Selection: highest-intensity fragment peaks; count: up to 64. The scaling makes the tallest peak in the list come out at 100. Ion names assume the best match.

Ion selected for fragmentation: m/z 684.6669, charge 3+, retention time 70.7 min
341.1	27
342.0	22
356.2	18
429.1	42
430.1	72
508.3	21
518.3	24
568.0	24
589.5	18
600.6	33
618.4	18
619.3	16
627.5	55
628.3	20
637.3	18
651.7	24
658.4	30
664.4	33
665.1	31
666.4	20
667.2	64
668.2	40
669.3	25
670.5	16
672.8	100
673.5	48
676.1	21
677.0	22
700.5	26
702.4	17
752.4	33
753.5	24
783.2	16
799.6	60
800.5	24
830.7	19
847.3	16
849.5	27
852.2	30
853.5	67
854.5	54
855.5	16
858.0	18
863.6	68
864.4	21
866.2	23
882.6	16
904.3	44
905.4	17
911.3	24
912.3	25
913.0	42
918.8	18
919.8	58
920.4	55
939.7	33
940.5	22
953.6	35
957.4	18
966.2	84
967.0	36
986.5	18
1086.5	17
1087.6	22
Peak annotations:
y4	508.3
y5 +E	637.3
y6 +D	752.4
y7 +T	853.5
y11²⁺	627.5
y12²⁺ +V	677.0
y15²⁺ +PLY	863.6
y16²⁺ +L	920.4
b6	700.5
b7 +V	799.6
b10 +GDD	1086.5
b11²⁺ +I	600.6
b15²⁺	830.7
b16²⁺ +A	866.2
b17²⁺ +F	939.7
b7 iso1	800.5
Rank 1: NVLPLYVGDDITDEDAFR
Assignment confidence: 0.99
Formula: C91H138N22O32; Theoretical neutral mass: 2050.9848 Da; Precursor error: -2.9 ppm; Order not shown by the fragments: N1-V2, P4-Y6, G8-D10

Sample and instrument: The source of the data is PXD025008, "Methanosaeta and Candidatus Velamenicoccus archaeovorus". Recorded for this sample: run type: fraction series; organism: Methanosaeta and Candidatus Velamenicoccus archaeovorus (enrichment culture); material: cells; medium: methanogenic medium with limonene as carbon source; extract: 10 000 S pellet (10kS cells); fraction: gel slice 02. Proteins were subjected to digestion with trypsin. Peptides were fragmented with CID and the spectra were recorded on LTQ Orbitrap Velos. Fragments were measured at unit resolution, so match them within 0.5 m/z.